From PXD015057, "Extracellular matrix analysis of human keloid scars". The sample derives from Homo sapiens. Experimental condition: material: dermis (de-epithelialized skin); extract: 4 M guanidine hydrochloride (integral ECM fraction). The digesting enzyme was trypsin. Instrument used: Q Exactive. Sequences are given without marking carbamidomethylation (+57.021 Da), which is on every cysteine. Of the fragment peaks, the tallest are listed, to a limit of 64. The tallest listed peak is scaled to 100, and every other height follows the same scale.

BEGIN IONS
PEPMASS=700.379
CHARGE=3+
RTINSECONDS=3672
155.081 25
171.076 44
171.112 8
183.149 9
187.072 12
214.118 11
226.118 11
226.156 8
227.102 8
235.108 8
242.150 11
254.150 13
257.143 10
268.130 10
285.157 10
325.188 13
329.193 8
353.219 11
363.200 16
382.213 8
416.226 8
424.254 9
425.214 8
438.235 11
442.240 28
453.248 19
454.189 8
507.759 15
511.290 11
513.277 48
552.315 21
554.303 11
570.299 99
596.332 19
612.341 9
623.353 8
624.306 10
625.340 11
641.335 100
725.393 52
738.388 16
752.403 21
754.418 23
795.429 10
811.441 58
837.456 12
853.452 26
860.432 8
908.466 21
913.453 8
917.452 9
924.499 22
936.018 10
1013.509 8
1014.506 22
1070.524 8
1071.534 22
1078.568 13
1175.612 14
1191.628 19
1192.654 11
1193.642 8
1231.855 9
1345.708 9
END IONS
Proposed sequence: GLPGVAGAVGEP[Oxidation]GPLGIAGPP[Oxidation]GAR
How sure: 70%
Other possibilities: other (prob. 30%)
Peaks accounted for: 641.335 = y7, 570.299 = y6, 811.441 = y9, 513.277 = y5, 171.076 = internal P[Oxidation]G, 155.081 = internal PG, 754.418 = y8, 552.315 = b7, 908.466 = b11, 596.332 = y13 2+, 453.248 = internal PGVAGA, 1191.628 = y13, 1175.612 = b14, 1078.568 = b13, 254.150 = internal PGV, 325.188 = b4, 187.072 = internal GE, 226.118 = internal AGP, 511.290 = y11 2+, 438.235 = internal P[Oxidation]GPLG, 242.150 = internal GIA, 268.130 = internal P[Oxidation]GP, 624.306 = y7-NH3, 285.157 = internal GVAG, 257.143 = y5 2+, 424.254 = b5, 1345.708 = b16, 416.226 = y4, 171.112 = b2, 623.353 = b8